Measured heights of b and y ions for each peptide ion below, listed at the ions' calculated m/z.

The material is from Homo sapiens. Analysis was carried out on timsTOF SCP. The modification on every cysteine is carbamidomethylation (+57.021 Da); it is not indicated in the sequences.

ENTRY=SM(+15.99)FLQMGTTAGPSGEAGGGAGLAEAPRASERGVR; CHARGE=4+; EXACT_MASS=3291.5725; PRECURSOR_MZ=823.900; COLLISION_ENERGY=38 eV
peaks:
235.075 (72.46) [b(2)]
382.143 (100.00) [b(3)]
495.227 (55.08) [b(4)]
549.810 (67.33) [y(10)++]
614.331 (35.72) [y(11)++]
623.286 (41.85) [b(5)]
703.385 (68.36) [y(6)]
734.903 (26.54) [y(14)++]
754.326 (61.23) [b(6)]
774.422 (92.87) [y(7)]
827.443 (11.22) [y(17)++]
855.953 (51.03) [y(18)++]
891.472 (59.18) [y(19)++]
955.993 (18.37) [y(20)++]
984.504 (26.54) [y(21)++]
1140.576 (74.51) [y(25)++]
$$$$

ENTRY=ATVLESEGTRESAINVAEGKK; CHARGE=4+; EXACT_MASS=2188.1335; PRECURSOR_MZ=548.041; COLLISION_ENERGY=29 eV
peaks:
275.208 (65.38) [y(2)]
332.229 (83.84) [y(3)]
461.272 (16.15) [y(4)]
514.287 (71.53) [b(5)]
532.309 (53.86) [y(5)]
573.312 (23.84) [y(11)++]
631.377 (16.15) [y(6)]
730.397 (47.68) [y(14)++]
745.420 (39.99) [y(7)]
794.918 (39.99) [y(15)++]
838.434 (59.23) [y(16)++]
902.955 (100.00) [y(17)++]
$$$$

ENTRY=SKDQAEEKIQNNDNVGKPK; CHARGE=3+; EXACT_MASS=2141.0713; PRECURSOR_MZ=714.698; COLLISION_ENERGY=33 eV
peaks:
331.161 (48.66) [b(3)]
459.220 (33.79) [b(4)]
515.264 (75.68) [b(9)++]
693.336 (37.84) [b(12)++]
788.342 (51.37) [b(7)]
871.463 (47.29) [y(8)]
963.979 (100.00) [y(17)++]
1113.565 (44.60) [y(10)]
$$$$

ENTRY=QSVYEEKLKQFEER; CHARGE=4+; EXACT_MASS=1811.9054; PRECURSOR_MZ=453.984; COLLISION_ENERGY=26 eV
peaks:
175.119 (97.85) [y(1)]
304.162 (69.14) [y(2)]
315.166 (41.48) [b(3)]
418.717 (63.82) [y(6)++]
433.204 (58.50) [y(3)]
475.259 (64.89) [y(7)++]
489.251 (46.80) [b(8)++]
539.306 (68.07) [y(8)++]
580.273 (54.25) [y(4)]
603.828 (52.15) [y(9)++]
617.327 (78.71) [b(10)++]
668.349 (100.00) [y(10)++]
708.331 (30.86) [y(5)]
836.426 (26.59) [y(6)]
1077.605 (45.75) [y(8)]
$$$$

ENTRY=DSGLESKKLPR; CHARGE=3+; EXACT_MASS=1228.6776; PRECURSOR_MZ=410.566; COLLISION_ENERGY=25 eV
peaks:
272.172 (87.50) [y(2)]
364.742 (100.00) [y(6)++]
385.256 (56.84) [y(3)]
429.264 (68.16) [y(7)++]
513.351 (67.04) [y(4)]
514.317 (77.29) [y(9)++]
557.833 (70.46) [y(10)++]
641.446 (42.04) [y(5)]
728.478 (51.12) [y(6)]
$$$$

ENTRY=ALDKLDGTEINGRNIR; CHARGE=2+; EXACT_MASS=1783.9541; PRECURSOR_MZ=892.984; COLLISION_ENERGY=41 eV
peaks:
402.246 (13.57) [y(3)]
428.250 (72.85) [b(4)]
541.334 (100.00) [b(5)]
656.361 (44.43) [b(6)]
729.411 (54.30) [y(6)]
943.473 (33.33) [b(9)]
1072.586 (35.79) [y(9)]
1170.600 (11.11) [b(11)]
1227.622 (53.08) [b(12)]
$$$$